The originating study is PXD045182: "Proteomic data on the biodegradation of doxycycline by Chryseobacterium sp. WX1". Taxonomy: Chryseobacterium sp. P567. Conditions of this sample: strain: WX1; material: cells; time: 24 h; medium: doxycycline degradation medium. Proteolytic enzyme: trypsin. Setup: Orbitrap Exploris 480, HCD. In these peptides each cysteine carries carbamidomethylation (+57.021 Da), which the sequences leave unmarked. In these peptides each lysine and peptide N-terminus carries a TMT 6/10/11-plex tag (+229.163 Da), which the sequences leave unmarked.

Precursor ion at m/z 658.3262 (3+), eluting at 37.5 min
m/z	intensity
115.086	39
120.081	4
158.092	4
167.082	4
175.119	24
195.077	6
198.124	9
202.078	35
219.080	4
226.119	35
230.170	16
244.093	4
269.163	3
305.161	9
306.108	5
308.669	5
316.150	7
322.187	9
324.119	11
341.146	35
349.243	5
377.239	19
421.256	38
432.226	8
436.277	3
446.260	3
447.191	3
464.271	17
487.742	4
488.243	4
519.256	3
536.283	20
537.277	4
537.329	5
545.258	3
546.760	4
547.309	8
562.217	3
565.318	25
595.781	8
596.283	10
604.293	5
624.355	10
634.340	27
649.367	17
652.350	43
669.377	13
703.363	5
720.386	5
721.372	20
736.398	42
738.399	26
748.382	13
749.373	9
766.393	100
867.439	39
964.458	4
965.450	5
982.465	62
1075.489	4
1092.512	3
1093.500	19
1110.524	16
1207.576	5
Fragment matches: 120.081 imm. F, 158.092 y1-NH3, 175.119 y1, 198.124 internal PQ-CO, 219.080 internal MS, 226.119 internal PQ, 230.170 tag ion, 244.093 internal QD, 305.161 y2-NH3, 316.150 internal SLD, 322.187 y2, 341.146 internal PQD, 349.243 a1, 377.239 b1, 421.256 y3, 436.277 a2, 446.260 b2-H2O, 447.191 internal DMSL, 464.271 b2, 519.256 y4-NH3, 536.283 y4, 546.760 y9-H2O++, 547.309 b3-H2O, 565.318 b3, 595.781 y10-NH3++, 596.283 y10-NH3++ iso1, 604.293 y10++, 624.355 a4, 634.340 b4-H2O, 649.367 y5, 652.350 b4, 736.398 y6, 738.399 a5, 748.382 b5-H2O, 749.373 b5-NH3, 766.393 b5, 867.439 y7, 964.458 y8-H2O, 982.465 y8, 1092.512 y9-H2O, 1093.500 y9-NH3, 1110.524 y9, 1207.576 y10
ID: FSTSNPQDMSLDVFR [99%]
PTMs: only the fixed ones
Theoretical neutral mass: 1971.9563 Da
Mass error: +0.2 ppm
Bonds covered: 14 of 14
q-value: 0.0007
Order not shown by the fragments: none